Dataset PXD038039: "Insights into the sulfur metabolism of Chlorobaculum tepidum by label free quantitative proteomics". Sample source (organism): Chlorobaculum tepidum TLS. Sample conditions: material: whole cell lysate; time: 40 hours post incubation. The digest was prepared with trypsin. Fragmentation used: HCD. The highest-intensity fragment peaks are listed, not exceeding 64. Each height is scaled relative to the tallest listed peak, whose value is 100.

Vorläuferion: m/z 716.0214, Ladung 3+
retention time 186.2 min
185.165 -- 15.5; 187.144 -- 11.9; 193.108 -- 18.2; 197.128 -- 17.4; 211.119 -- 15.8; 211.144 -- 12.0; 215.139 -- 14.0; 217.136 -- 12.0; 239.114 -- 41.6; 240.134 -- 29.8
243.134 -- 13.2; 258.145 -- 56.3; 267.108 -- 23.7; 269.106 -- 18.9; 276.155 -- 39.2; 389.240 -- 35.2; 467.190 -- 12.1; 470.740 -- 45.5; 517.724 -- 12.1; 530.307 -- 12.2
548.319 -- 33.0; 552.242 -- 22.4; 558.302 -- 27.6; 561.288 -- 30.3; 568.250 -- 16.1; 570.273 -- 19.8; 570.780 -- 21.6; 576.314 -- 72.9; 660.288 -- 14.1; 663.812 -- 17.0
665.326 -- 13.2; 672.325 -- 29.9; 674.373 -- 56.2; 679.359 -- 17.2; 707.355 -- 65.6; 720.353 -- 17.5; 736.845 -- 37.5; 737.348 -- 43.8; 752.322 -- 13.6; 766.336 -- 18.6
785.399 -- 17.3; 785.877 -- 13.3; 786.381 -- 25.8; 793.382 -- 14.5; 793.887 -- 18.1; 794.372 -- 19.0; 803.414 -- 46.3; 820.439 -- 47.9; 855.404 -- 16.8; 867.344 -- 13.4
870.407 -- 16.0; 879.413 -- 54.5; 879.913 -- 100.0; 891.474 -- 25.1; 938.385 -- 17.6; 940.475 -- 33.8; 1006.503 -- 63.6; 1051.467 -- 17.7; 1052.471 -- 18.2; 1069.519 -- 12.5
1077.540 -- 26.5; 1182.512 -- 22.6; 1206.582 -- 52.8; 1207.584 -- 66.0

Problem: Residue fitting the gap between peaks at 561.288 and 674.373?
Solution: The residue mass of leucine or isoleucine (L/I) is 113.084, which matches the gap of 113.085.

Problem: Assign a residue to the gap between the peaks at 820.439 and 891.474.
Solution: The difference is 71.035, which corresponds to alanine (A), residue mass 71.037.

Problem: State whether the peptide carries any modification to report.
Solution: Yes: cyclisation to pyroglutamate on the N-terminus.

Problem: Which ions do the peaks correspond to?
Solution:
* 276.16 = y2
* 389.24 = y3
* 561.29 = y5
* 674.37 = y6
* 803.41 = y7
* 940.48 = y8
* 470.74 = y8^2
* 1069.52 = y9
* 570.78 = y10^2
* 663.81 = y12^2
* 720.35 = y13^2
* 785.88 = y14^2
* 576.31 = b5
* 707.36 = b6
* 820.44 = b7
* 891.47 = b8
* 1006.50 = b9
* 1077.54 = b10
* 1206.58 = b11
* 672.33 = b12^2
* 736.85 = b13^2
* 793.38 = b14^2
* 879.41 = b16^2
* 258.15 = y2-H2O
* 785.40 = y7-H2O
* 786.38 = y7-NH3
* 558.30 = b5-H2O
* 870.41 = b16-H2O^2
* 197.13 = a2
* 548.32 = a5
* 679.36 = a6
* 187.14 = LT-CO internal
* 211.12 = TH-CO internal
* 215.14 = LT internal
* 239.11 = TH internal
* 243.13 = EL internal
* 267.11 = EH internal
* 269.11 = HM internal
* 467.19 = AEHE internal
* 737.35 = b13^2 isotope
* 793.89 = b14^2 isotope
* 879.91 = b16^2 isotope
* 1207.58 = b11 isotope

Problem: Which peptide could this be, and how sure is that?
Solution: [-17.0265]-QLLTHMLADAEHELGDIEK, 99%

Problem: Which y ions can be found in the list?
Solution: y2, y3, y5, y6, y7, y8, y9, y10, y12, y13 and y14.

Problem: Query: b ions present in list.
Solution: b5, b6, b7, b8, b9, b10, b11, b12, b13, b14 and b16.